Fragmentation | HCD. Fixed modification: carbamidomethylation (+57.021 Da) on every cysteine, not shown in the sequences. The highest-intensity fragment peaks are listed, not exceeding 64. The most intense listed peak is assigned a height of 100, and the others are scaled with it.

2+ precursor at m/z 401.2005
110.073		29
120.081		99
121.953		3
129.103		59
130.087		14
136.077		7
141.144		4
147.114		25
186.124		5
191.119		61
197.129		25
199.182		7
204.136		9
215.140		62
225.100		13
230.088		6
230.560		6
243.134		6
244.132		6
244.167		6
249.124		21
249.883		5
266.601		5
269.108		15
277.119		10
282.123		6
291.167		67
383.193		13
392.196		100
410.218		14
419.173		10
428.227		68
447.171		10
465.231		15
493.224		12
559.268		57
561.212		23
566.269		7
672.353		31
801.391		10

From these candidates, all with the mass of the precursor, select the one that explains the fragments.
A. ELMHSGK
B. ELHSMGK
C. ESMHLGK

Choice A (ELMHSGK).

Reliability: 0.99
Fragment ions: y1 +K = 147.114 | y2 +G = 204.136 | y3 +S = 291.167 | y4 +H = 428.227 | y5 +M = 559.268 | y6 +L = 672.353 | b2 +EL = 243.134 | y1-H2O = 129.103 | y1-NH3 = 130.087 | y2-H2O = 186.124 | y4-H2O = 410.218 | b4-H2O = 493.224 | a2 = 215.140 | parent-H2O²⁺ = 392.196 | parent = 801.391 | int. HS = 225.100 | int. MH = 269.108 | int. HSG = 282.123 | imm(H) = 110.073